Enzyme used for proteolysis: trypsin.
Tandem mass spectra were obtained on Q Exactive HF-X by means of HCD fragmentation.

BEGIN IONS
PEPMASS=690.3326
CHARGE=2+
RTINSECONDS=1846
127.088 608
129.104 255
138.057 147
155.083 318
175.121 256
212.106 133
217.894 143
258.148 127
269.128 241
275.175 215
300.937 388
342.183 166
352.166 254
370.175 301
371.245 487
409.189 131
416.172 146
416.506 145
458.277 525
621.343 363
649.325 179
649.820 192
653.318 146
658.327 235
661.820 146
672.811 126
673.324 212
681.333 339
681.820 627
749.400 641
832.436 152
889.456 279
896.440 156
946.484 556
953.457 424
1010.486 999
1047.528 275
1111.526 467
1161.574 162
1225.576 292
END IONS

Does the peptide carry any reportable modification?
Yes, the peptide carries oxidation on M7.

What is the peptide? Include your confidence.
GPNTGGM[Oxidation]GAYSPVR [secure]

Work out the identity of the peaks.
1010.486 y10, 749.400 y7, 681.820 precursor-NH3²⁺, 127.088 a2, 946.484 y10-CH4SO, 458.277 y4, 371.245 y3, 1111.526 y11, 953.457 y9, 621.343 y5, 155.083 b2, 370.175 b4, 1225.576 y12, 889.456 y9-CH4SO, 1047.528 y11-CH4SO, 175.121 y1, 352.166 b4-H2O, 269.128 b3, 658.327 precursor-CH4SO²⁺, 342.183 a4, 1161.574 y12-CH4SO, 896.440 y8, 832.436 y8-CH4SO, 661.820 y13²⁺, 212.106 int PN, 409.189 b5-H2O

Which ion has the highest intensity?
m/z 1010.486 is y10: the last 10 residues (GGMGAYSPVR), charge 1+.

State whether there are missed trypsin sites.
Zero missed sites.

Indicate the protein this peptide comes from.
Phosphoribosylamine--glycine ligase (purD, A0AB35FZ96, Leuconostoc gelidum), residues 221 to 234 (not unique: other genes encoding it, 1).